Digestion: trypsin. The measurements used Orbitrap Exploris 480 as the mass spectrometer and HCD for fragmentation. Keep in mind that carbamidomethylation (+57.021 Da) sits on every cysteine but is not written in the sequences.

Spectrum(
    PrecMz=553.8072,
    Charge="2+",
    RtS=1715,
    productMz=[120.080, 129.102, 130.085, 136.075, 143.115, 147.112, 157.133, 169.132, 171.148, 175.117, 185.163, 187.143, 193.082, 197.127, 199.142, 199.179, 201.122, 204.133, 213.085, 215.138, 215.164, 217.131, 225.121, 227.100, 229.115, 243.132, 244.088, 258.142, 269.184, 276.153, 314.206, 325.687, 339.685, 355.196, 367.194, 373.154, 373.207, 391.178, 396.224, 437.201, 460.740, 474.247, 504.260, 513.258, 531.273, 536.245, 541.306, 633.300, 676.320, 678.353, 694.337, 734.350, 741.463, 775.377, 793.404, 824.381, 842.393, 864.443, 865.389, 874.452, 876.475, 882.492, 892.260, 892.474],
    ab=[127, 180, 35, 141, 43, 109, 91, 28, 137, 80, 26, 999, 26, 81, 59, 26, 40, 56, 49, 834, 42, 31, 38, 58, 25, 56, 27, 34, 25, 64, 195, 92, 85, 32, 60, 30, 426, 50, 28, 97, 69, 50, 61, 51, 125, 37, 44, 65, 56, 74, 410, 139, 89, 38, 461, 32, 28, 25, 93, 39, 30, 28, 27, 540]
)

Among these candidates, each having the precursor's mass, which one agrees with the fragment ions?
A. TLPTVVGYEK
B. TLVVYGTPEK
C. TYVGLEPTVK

It is B, TLVVYGTPEK. Ion types: b and y; matched: 4 for A, 9 for B and 1 for C.

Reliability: 0.99
Assignments: {"129.102": "y1-H2O", "130.085": "y1-NH3", "136.075": "imm(Y)", "147.112": "y1", "171.148": "int(VV-CO)", "187.143": "a2", "197.127": "b2-H2O", "199.142": "int(VV)", "215.138": "b2", "227.100": "int(PE)", "258.142": "y2-H2O", "276.153": "y2", "314.206": "b3", "355.196": "y3-H2O", "373.207": "y3", "513.258": "y5-H2O", "531.273": "y5", "676.320": "y6-H2O", "694.337": "y6", "793.404": "y7", "874.452": "y8-H2O", "892.474": "y8"}